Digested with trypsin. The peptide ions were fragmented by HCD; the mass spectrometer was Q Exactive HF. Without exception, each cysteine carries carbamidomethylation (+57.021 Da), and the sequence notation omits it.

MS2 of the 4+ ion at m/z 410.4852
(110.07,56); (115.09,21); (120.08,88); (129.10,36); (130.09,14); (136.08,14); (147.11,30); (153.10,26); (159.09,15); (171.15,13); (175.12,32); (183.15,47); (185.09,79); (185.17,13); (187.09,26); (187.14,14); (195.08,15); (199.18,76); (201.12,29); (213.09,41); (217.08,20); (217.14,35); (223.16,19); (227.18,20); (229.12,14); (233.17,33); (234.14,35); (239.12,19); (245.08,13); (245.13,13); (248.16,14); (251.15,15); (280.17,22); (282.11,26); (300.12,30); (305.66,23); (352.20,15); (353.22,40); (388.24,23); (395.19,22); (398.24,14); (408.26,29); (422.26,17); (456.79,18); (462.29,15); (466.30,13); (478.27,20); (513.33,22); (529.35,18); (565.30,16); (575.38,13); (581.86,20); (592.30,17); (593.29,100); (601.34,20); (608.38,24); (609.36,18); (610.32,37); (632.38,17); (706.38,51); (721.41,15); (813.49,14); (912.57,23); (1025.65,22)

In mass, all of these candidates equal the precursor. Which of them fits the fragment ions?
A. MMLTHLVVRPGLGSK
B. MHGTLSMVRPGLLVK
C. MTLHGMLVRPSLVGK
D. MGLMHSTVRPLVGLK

Option A. How many b and y ions does each candidate match? 10 for A, 1 for B, 1 for C and 1 for D.

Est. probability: 0.99
Ions assigned: 147.11 y1, 234.14 y2, 813.49 y8, 912.57 y9, 456.79 y9^2, 1025.65 y10, 513.33 y10^2, 581.86 y11^2, 388.24 y11^3, 632.38 y12^2, 129.10 y1-18, 130.09 y1-17, 398.24 y8-18^2, 245.08 b2-18, 110.07 H immonium